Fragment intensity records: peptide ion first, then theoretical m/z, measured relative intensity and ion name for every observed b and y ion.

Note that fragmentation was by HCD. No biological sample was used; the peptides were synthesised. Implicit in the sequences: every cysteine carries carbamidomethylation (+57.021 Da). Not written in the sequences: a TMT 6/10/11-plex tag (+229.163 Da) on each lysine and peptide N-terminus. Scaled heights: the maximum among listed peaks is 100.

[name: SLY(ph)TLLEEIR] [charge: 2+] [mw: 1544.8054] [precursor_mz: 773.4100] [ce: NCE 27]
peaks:
175.119(38) <y1>
288.203(100) <y2>
317.202(24) <b1>
417.246(31) <y3>
430.286(8) <b2>
546.288(22) <y4>
659.372(13) <y5>
673.316(5) <b3>
873.504(6) <y7>
887.448(17) <b5>
1000.532(25) <b6>
1116.534(11) <y8>
1129.574(25) <b7>
1229.618(13) <y9>
1258.617(46) <b8>
1371.701(17) <b9>
//

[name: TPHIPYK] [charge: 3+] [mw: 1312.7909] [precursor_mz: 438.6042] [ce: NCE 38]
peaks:
270.173(2) <y2²⁺>
283.168(52) <b3²⁺>
318.700(28) <y3²⁺>
331.218(74) <b1>
376.276(81) <y1>
428.271(12) <b2>
539.339(75) <y2>
565.330(100) <b3>
636.392(98) <y3>
678.414(3) <b4>
749.476(1) <y4>
//

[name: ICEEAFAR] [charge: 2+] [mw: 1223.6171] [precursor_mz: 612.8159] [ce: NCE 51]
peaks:
175.119(100) <y1>
246.156(14) <y2>
343.254(44) <b1>
393.224(7) <y3>
464.262(20) <y4>
503.285(44) <b2>
593.304(7) <y5>
632.328(54) <b3>
722.347(3) <y6>
761.370(51) <b4>
832.407(7) <b5>
882.377(2) <y7>
//

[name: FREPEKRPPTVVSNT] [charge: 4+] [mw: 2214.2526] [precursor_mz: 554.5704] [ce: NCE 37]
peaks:
120.066(41) <y1>
234.108(5) <y2>
267.173(12) <b2²⁺>
321.140(1) <y3>
331.695(16) <b3²⁺>
377.239(1) <b1>
443.268(6) <y10³⁺>
444.742(3) <b5²⁺>
467.950(6) <b7³⁺>
532.652(1) <b9³⁺>
533.340(1) <b2>
566.335(10) <b10³⁺>
599.358(40) <b11³⁺>
623.371(41) <b6²⁺>
632.380(48) <b12³⁺>
661.391(56) <b13³⁺>
662.382(18) <b3>
664.398(3) <y10²⁺>
699.405(100) <b14³⁺>
777.446(2) <y12²⁺>
848.999(2) <b10²⁺>
888.478(3) <b5>
898.533(4) <b11²⁺>
948.067(2) <b12²⁺>
970.532(5) <y9>
991.583(2) <b13²⁺>
//

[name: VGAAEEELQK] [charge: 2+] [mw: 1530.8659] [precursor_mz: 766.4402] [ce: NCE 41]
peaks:
329.239(89) <b1>
376.276(96) <y1>
386.260(64) <b2>
457.297(69) <b3>
504.334(70) <y2>
528.334(49) <b4>
617.418(55) <y3>
657.377(56) <b5>
746.461(38) <y4>
786.419(58) <b6>
875.504(32) <y5>
915.462(100) <b7>
1004.546(22) <y6>
1028.546(39) <b8>
1075.583(19) <y7>
1146.620(7) <y8>
1156.605(27) <b9>
1203.642(56) <y9>
//

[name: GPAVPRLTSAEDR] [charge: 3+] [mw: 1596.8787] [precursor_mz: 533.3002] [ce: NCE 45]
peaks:
175.119(100) <y1>
287.192(26) <b1>
290.146(41) <y2>
384.244(6) <b2>
404.256(7) <b6²⁺>
419.188(3) <y3>
455.282(79) <b3>
474.249(2) <y8²⁺>
490.226(5) <y4>
511.321(2) <b8²⁺>
522.775(4) <y9²⁺>
554.350(47) <b4>
554.837(7) <b9²⁺>
572.309(2) <y10²⁺>
577.258(12) <y5>
590.356(4) <b10²⁺>
607.828(2) <y11²⁺>
651.403(1) <b5>
654.877(5) <b11²⁺>
656.354(3) <y12²⁺>
678.305(15) <y6>
712.391(6) <b12²⁺>
791.389(15) <y7>
//

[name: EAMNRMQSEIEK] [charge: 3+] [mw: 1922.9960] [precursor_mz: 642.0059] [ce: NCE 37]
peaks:
309.705(5) <y3²⁺>
359.213(48) <b1>
376.276(95) <y1>
416.221(40) <b5²⁺>
430.250(45) <b2>
481.741(7) <b6²⁺>
505.318(100) <y2>
545.770(14) <b7²⁺>
561.290(50) <b3>
589.286(12) <b8²⁺>
618.402(86) <y3>
625.342(7) <y8²⁺>
653.808(71) <b9²⁺>
675.333(26) <b4>
682.364(10) <y9²⁺>
710.350(24) <b10²⁺>
747.445(38) <y4>
747.884(19) <y10²⁺>
774.871(50) <b11²⁺>
783.402(81) <y11²⁺>
831.434(5) <b5>
834.477(69) <y5>
962.536(24) <y6>
1090.533(5) <b7>
1093.576(26) <y7>
1306.608(12) <b9>
1419.692(7) <b10>
1548.735(7) <b11>
//

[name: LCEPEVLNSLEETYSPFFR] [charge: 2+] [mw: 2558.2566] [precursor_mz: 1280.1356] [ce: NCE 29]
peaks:
175.119(14) <y1>
343.254(41) <b1>
503.285(24) <b2>
566.309(21) <y4>
632.328(100) <b3>
653.341(14) <y5>
816.404(10) <y6>
858.423(31) <b5>
917.452(24) <y7>
957.491(34) <b6>
964.475(3) <y16²⁺>
1046.494(21) <y8>
1070.575(24) <b7>
1175.537(10) <y9>
1184.618(17) <b8>
1288.621(7) <y10>
1375.653(14) <y11>
1384.734(10) <b10>
1489.696(21) <y12>
1513.777(17) <b11>
1602.780(28) <y13>
1642.820(14) <b12>
1701.848(10) <y14>
1743.867(7) <b13>
1906.931(7) <b14>
1927.944(52) <y16>
1993.963(10) <b15>
//